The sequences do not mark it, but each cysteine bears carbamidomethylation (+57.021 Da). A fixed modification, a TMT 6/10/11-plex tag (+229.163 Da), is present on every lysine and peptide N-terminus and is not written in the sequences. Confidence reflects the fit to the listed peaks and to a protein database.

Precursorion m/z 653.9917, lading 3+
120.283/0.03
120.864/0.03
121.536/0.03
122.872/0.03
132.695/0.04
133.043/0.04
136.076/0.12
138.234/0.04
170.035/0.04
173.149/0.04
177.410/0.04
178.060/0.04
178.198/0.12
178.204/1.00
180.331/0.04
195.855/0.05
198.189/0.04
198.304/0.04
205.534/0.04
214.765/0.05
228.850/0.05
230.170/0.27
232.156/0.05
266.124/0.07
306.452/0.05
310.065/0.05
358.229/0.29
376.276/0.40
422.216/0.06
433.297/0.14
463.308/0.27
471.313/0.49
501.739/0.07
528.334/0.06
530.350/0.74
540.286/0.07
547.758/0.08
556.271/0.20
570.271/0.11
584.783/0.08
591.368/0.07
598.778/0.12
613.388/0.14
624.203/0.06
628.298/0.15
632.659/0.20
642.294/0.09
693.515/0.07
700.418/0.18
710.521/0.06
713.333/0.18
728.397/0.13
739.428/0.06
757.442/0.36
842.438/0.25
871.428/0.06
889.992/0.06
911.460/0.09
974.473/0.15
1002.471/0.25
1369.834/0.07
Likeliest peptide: QLPCNCHGSM(+15.99)PGK 99%
Modified residues: oxidation on M10
Elemental formula: C75[13C]8H136N22[15N]2O24S3
Theoretical neutral mass: 1958.9531 Da
Backbone bonds with an ion: 11 of 12
Protein match: tRNA (guanine(27)-N(2))-dimethyltransferase (Trmt1l, A2RSY6)
Location: 505-517
Organism: Mus musculus
Precursor neutral mass: 1958.953 Da
Stretches of unproven order: P3-C4
Ions assigned: 376.276 y1; 433.297 y2; 530.350 y3; 358.229 b1; 471.313 b2; 728.397 b4; 842.438 b5; 1002.471 b6; 570.271 b7^2; 598.778 b8^2; 642.294 b9^2; 613.388 y4-CH4SO; 700.418 y5-CH4SO; 757.442 y6-CH4SO; 974.473 a6; 632.659 precursor-CH4SO^3; 133.043 immonium C(cam); 230.170 tag ion

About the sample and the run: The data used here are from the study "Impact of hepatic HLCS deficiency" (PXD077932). Sample species: Mus musculus. Conditions of this sample: run type: fraction series; material: liver; genotype: Hlcs floxed; time: 24 h fasted; tmt mix: eGFP-injected control and iCre-injected Hlcs liver knockout; fraction: 3. Digestion protease: trypsin. The fragmentation method was HCD, and the measurements were made on Orbitrap Fusion Lumos.